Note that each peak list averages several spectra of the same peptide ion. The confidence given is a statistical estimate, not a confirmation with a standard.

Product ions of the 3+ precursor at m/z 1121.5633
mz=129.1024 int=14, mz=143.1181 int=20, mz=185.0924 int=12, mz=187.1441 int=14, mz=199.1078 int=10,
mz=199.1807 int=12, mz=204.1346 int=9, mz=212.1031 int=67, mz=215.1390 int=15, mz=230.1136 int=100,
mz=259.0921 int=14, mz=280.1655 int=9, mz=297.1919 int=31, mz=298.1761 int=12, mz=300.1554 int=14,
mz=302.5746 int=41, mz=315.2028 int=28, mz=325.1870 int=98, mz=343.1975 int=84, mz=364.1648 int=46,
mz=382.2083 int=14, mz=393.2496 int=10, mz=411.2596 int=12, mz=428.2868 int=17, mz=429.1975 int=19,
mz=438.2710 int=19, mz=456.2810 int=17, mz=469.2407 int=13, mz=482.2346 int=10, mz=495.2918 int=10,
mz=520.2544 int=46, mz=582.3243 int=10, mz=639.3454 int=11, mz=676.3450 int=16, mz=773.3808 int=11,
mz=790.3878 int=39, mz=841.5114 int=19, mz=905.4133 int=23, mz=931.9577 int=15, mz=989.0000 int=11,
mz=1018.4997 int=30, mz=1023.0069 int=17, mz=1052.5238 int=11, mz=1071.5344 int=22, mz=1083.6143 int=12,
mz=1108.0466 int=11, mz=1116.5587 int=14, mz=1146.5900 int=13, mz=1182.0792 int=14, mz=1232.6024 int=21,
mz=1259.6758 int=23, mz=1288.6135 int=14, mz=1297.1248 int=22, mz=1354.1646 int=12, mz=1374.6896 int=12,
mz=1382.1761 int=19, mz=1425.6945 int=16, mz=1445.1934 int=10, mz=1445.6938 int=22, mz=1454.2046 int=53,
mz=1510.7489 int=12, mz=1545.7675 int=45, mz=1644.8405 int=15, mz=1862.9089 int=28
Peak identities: 204.1346 (y2 +GK) | 364.1648 (y3 +C(+57.02)) | 520.2544 (y5 +GV) | 676.3450 (y7 +GV) | 790.3878 (y8 +N) | 905.4133 (y9 +D) | 1018.4997 (y10 +L) | 1146.5900 (y11 +K) | 1545.7675 (y15) | 773.3808 (y15^2) | 1644.8405 (y16 +V) | 1862.9089 (y18 +SM) | 931.9577 (y18^2) | 1052.5238 (y20^2 +QI) | 1116.5587 (y21^2 +Q) | 1182.0792 (y22^2 +M) | 1232.6024 (y23^2 +T) | 1297.1248 (y24^2 +E) | 1382.1761 (y26^2 +GI) | 1425.6945 (y27^2 +S) | 1454.2046 (y28^2 +G) | 1510.7489 (y29^2 +I) | 230.1136 (b3 +GAT) | 343.1975 (b4 +L) | 456.2810 (b5 +I) | 129.1024 (y1-H2O) | 1108.0466 (y21-NH3^2) | 1288.6135 (y24-NH3^2) | 1445.1934 (y28-H2O^2) | 1445.6938 (y28-NH3^2) | 212.1031 (b3-H2O) | 325.1870 (b4-H2O) | 438.2710 (b5-H2O) | 495.2918 (b6-H2O) | 582.3243 (b7-H2O) | 639.3454 (b8-H2O) | 315.2028 (a4) | 428.2868 (a5) | 187.1441 (TL-CO internal) | 215.1390 (TL internal) | 300.1554 (GIE internal)
Top candidate: GATLIGSGIETMQQISMVGNDLKLDNGVGVC(+57.02)GK
Reliability: secure
Chemical formula: C140H240N40O49S3
Share of listed intensity explained: 75%
Protein: Metalloprotease TldD (tldD, P0AGG8)
Protein positions: 424-456
Protein's organism: Escherichia coli

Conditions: The sample comes from Escherichia coli. Fragmentation technique: HCD.